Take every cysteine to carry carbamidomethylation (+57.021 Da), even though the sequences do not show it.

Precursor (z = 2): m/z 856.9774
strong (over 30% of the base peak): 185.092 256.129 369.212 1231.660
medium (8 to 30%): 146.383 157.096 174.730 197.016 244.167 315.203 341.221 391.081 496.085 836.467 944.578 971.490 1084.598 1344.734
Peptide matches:
* SPAIIFIDELDAIAPK [near certain]
Modified residues: none | Precursor error: +0.4 ppm | Measured neutral mass: 1711.940 Da | Residues whose order the peaks leave open: S1-P2, D8-I13, P15-K16
Labelled peaks: {"a2": 157.096, "b2": 185.092, "y2": 244.167, "b3": 256.129, "y3": 315.203, "a4": 341.221, "b4": 369.212, "y9": 971.490, "y10": 1084.598, "y11": 1231.660, "y12": 1344.734}

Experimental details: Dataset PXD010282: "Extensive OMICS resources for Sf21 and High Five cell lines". Species in the dataset: Spodoptera frugiperda and Trichoplusia ni. Experimental condition: strain: High Five; material: cells; extract: tryptic peptides, high pH reversed-phase prefractionated; method: MaxQuant Andromeda peak list, HCD FTMS. The enzyme used for digestion was trypsin. Fragment peaks have been charge-reduced to 1+ wherever their charge could be determined.